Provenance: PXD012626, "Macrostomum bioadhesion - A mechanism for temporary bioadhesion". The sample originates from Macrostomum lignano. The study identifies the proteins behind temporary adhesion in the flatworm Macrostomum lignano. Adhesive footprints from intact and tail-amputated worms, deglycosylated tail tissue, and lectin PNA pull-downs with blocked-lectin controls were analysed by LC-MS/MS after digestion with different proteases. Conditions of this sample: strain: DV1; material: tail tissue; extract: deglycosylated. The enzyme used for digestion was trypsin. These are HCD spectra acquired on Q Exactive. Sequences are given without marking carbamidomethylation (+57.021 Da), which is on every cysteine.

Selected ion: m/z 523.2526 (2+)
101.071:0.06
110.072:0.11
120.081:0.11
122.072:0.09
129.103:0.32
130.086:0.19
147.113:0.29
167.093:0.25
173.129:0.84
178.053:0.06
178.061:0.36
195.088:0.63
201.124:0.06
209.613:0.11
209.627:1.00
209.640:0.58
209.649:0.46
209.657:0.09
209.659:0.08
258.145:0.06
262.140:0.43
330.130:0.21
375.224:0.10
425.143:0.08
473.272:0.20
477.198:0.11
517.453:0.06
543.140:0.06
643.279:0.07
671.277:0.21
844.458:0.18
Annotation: 195.09 b_2, 262.14 y_2, 129.10 y_1-H2O, 147.11 y_1, 167.09 a_2, 330.13 DDV internal, 671.28 b_6, 130.09 y_1-NH3, 110.07 Imm-H, 477.20 DDVF internal, 120.08 Imm-F, 375.22 y_3, 425.14 b_4, 643.28 a_6
Ranked matches:
  GHDDVFIDK [high]
Modifications: none | Precursor error: +2.9 ppm | Backbone bonds with an ion: 5 of 8 | Measured neutral mass: 1044.491 Da | Residues whose order the peaks leave open: G1-H2, V5-F6